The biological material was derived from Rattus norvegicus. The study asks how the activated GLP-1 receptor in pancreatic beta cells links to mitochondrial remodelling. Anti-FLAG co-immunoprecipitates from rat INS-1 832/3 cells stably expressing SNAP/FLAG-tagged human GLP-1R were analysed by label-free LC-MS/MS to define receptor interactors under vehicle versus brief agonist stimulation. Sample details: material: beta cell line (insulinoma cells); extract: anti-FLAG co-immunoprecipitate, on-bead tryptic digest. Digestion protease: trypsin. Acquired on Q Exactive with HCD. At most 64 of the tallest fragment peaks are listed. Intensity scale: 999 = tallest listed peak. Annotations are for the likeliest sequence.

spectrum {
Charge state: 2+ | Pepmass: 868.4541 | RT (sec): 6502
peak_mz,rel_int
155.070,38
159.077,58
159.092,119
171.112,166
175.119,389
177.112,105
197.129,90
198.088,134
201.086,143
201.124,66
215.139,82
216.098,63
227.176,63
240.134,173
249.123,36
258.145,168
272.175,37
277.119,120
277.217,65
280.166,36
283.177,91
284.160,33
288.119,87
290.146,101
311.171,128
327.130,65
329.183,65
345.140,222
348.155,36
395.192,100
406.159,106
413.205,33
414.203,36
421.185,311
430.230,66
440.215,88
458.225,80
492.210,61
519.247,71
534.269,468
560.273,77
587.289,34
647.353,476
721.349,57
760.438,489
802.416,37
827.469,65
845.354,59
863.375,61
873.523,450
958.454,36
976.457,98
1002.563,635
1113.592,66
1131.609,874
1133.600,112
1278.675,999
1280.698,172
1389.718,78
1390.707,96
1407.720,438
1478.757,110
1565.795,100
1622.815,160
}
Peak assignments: {"175.119": "y1", "290.146": "y2", "421.185": "y3", "534.269": "y4", "647.353": "y5", "760.438": "y6", "873.523": "y7", "1002.563": "y8", "1131.609": "y9", "1278.675": "y10", "1407.720": "y11", "1478.757": "y12", "1565.795": "y13", "1622.815": "y14", "171.112": "b2", "258.145": "b3", "329.183": "b4", "458.225": "b5", "863.375": "b8", "976.457": "b9", "1113.592": "y9-H2O", "1389.718": "y11-H2O", "1390.707": "y11-NH3", "240.134": "b3-H2O", "311.171": "b4-H2O", "440.215": "b5-H2O", "587.289": "b6-H2O", "958.454": "b9-H2O", "430.230": "a5", "159.077": "SA internal", "198.088": "GSA-H2O internal", "201.086": "AE internal", "216.098": "GSA internal", "227.176": "LL internal", "249.123": "EF-CO internal", "277.119": "EF internal", "288.119": "SAE internal", "345.140": "GSAE internal", "348.155": "AEF internal", "406.159": "EFE internal", "519.247": "FEEL internal"}
Possible identities: {"IGSAEFEELLLLMDR": "very high"}
Mods: none; Calculated mass: 1734.8862 Da; Precursor mass error: +4.3 ppm; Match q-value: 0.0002; Protein: G protein-coupled receptor associated sorting protein 2 (Gprasp2, D4A542); Precursor neutral mass: 1734.894 Da; Residues whose order the peaks leave open: none